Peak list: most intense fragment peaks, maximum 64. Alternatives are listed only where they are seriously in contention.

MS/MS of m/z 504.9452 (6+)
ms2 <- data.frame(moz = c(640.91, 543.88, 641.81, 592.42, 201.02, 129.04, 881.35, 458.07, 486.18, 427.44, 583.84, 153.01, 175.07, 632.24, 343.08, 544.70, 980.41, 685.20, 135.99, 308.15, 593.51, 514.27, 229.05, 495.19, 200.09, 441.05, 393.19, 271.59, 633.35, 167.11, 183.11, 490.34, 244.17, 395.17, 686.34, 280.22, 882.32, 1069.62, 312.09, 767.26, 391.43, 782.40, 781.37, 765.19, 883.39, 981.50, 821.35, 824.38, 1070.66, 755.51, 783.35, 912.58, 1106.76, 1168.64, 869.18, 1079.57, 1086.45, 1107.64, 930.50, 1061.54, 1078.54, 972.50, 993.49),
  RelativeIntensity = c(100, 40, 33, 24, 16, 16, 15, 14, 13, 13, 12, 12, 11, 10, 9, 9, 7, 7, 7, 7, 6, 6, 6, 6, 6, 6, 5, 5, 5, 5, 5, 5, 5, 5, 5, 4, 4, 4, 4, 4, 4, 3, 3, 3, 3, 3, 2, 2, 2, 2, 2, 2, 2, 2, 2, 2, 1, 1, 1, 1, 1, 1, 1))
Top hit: AKPSSVDPVVPPIPMNDPPPGFRDILLR
Confidence in the match: 99%
Mods: none; Elemental formula: C138H222N36O38S; Precursor mass error: +0.3 ppm; Matched intensity: 53%; Cleavages seen: 15 of 27; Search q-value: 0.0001; Source protein: Pyruvate carboxylase (LOC108715122, A0A1L8GCZ4); Taxon: Xenopus laevis; Observed mass: 3023.628 Da
Interpreted peaks: y1 at 175.07; b2-NH3 at 183.11; b2 at 200.09; y3 2+ at 201.02; b7 2+ at 343.08; y6 2+ at 393.19; y8 2+ at 495.19; y4 at 514.27; y9 2+ at 543.88; y10 2+ at 592.42; y11 2+ at 640.91; b7 at 685.20; y13 2+ at 755.51; b8-NH3 at 765.19; b8 at 782.40; b8 isotope at 783.35; y14 2+ at 821.35; b9 at 881.35; b9 isotope at 882.32; b10 at 980.41; b10 isotope at 981.50

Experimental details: Source organism: Xenopus laevis. Recorded for this sample: material: egg extract; extract: biotinylated H3.3 N-terminal tail peptide pull-down, streptavidin beads. The proteins had been digested by trypsin. Fragment spectra were generated by HCD and measured on Orbitrap Fusion. MS2 resolution: low (0.5 m/z tolerance).